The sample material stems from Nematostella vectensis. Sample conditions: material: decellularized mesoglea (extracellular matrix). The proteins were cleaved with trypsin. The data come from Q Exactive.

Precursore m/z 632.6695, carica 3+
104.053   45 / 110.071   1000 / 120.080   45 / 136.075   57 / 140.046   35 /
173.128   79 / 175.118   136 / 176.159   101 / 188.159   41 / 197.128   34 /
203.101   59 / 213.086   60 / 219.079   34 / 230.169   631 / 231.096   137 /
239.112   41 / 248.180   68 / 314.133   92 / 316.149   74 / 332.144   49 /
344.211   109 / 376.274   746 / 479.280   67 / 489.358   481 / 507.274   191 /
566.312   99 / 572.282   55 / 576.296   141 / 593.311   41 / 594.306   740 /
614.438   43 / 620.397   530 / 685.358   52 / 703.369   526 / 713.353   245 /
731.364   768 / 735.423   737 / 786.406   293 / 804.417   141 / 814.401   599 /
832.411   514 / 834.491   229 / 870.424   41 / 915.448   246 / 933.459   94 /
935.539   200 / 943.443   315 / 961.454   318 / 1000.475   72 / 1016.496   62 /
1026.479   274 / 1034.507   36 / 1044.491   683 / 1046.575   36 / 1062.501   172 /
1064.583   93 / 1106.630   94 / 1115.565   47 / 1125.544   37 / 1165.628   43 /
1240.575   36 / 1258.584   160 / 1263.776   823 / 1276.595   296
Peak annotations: immonium M = 104.053, immonium H = 110.071, immonium Y = 136.075, int(TE-CO) = 203.101, int(TE-H2O) = 213.086, whole tag = 230.169, int(TE) = 231.096, int(HT) = 239.112, int(TET-H2O) = 314.133, int(TVD) = 316.149, int(TET) = 332.144, b1 = 344.211, y1 = 376.274, a2 = 479.280, y2 = 489.358, b2 = 507.274, a3 = 566.312, b8-H2O++ = 572.282, b3-H2O = 576.296, b3 = 594.306, y3 = 620.397, a4 = 703.369, b4-H2O = 713.353, b4 = 731.364, y4 = 735.423, a5 = 804.417, b5-H2O = 814.401, b5 = 832.411, y5 = 834.491, a6 = 933.459, y6 = 935.539, b6-H2O = 943.443, b6 = 961.454, a7 = 1034.507, b7-H2O = 1044.491, y7-H2O = 1046.575, b7 = 1062.501, y7 = 1064.583, y8 = 1165.628, b9-H2O = 1258.584, b9 = 1276.595
Best match: (+229.16)-NYSHTETVDMLK(+229.16)
Certainty: high, 99%
Not ruled out: none found
Chemical formula: C77[13C]8H136N18[15N]2O26S; Share of listed intensity explained: 81%; Protein: Uncharacterized protein (NEMVEDRAFT_v1g20232, A7S157); Protein's organism: Nematostella vectensis; Neutral mass: 1894.987 Da